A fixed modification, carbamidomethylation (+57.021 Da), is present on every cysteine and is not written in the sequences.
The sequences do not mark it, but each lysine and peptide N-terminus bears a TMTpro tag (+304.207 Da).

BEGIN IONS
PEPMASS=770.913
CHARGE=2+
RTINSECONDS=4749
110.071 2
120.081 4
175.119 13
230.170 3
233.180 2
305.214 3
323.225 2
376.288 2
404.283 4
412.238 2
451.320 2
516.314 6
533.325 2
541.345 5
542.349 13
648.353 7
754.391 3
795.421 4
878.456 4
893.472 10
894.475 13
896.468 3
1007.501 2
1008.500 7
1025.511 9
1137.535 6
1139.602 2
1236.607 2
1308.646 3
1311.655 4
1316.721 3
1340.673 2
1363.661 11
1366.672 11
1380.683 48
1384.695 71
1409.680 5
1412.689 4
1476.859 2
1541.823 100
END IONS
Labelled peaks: y1 175.119 | y4 516.314 | y7 893.472 | y8 1008.500 | y9 1137.535 | b1 404.283 | b2 533.325 | b3 648.353 | b4 795.421 | b5 896.468 | b6 1025.511 | b5-H2O 878.456 | b6-H2O 1007.501 | a1 376.288 | immonium F 120.081 | intact tag 305.214
Best candidate: VEDFTELVER (99%)
PTMs: only the fixed ones; Explained intensity: 22%; Backbone bonds with an ion: 7 of 9; Measured neutral mass: 1539.811 Da; Stretches of unproven order: L7-E9

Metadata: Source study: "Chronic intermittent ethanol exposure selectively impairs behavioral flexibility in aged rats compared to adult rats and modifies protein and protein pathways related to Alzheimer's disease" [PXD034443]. Derived from Rattus norvegicus. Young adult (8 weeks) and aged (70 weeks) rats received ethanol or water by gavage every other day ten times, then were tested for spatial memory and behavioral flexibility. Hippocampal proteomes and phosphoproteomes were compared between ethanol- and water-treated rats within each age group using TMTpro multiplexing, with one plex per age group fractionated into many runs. Recorded for this sample: material: hippocampus; time: aged (70 weeks old at start); tmt mix: ethanol gavage and water gavage rats; fraction: 14. Cleaved with trypsin. Measured on Q Exactive HF.